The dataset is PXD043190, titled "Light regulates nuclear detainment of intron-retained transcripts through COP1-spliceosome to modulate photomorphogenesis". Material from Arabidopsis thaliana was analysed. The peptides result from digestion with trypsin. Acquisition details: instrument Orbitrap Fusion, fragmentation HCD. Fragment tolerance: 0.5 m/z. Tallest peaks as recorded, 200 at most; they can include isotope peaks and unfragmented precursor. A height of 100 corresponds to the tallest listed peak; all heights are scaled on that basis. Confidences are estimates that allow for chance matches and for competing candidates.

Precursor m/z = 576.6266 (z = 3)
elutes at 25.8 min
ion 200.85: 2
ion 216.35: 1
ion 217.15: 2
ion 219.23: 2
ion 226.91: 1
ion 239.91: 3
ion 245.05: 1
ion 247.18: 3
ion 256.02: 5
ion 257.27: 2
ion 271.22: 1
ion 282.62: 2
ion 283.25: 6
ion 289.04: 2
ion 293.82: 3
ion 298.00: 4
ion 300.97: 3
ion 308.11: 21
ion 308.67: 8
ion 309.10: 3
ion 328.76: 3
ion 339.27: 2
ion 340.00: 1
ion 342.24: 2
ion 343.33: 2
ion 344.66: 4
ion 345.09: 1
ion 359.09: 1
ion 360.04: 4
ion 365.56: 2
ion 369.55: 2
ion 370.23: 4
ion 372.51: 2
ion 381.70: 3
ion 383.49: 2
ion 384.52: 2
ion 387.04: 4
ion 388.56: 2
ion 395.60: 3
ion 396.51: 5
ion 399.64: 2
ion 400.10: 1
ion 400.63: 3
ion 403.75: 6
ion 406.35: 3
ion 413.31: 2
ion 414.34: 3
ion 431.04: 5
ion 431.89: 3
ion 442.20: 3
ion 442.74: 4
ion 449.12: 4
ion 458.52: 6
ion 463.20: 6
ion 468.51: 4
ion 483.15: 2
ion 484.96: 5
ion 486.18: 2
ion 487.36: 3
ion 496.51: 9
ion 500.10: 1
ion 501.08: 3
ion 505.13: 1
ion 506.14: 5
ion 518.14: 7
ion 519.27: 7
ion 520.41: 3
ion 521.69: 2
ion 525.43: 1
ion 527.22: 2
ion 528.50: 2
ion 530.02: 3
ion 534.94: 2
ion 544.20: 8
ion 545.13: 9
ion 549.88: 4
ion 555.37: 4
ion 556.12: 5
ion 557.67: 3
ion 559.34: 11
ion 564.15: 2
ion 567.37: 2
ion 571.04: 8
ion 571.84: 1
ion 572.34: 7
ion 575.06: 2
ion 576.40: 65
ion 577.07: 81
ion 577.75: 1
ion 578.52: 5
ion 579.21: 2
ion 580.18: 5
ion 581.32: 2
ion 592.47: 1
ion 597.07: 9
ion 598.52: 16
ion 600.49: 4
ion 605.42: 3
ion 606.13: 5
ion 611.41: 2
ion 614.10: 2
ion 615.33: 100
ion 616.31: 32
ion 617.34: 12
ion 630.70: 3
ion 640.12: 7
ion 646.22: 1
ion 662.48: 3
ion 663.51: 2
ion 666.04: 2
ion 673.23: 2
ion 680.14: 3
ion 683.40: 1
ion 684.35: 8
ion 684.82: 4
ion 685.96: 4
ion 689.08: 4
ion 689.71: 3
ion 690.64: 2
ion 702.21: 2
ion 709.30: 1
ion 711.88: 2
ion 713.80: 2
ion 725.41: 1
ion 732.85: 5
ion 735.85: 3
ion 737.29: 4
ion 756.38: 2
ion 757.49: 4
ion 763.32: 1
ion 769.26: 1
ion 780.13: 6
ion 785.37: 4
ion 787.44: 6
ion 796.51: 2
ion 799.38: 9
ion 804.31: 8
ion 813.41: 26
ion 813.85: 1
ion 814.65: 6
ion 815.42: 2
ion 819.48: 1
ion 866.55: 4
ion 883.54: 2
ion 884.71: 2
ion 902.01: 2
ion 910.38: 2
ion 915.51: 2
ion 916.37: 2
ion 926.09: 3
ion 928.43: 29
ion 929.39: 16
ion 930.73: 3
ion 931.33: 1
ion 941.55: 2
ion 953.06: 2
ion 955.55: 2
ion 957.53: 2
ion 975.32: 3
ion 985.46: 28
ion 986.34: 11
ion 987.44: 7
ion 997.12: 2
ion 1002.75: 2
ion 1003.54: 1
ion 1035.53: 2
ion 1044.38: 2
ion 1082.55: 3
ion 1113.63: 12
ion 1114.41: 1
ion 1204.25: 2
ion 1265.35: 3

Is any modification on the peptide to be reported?
No.

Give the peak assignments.
- 615.33: y6+
- 308.11: y6++
- 915.51: y9+ +DGK
- 442.20: b4+
- 684.35: b6+ +EI
- 813.41: b7+ +E
- 928.43: b8+ +D
- 985.46: b9+ +G
- 1113.63: b10+ +K
- 597.07: b11-H2O++
- 799.38: y15-NH3++ or y15-H2O++
- 616.31: y6+ isotope
- 929.39: b8+ isotope
- 986.34: b9+ isotope

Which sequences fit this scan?
IGRDEIEDGKPSAANR
Conf.: secure
Also possible: none

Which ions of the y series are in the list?
y6 and y9.

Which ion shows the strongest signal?
What appears at m/z 615.33 is y6+, namely the last 6 residues (PSAANR), charge 1+.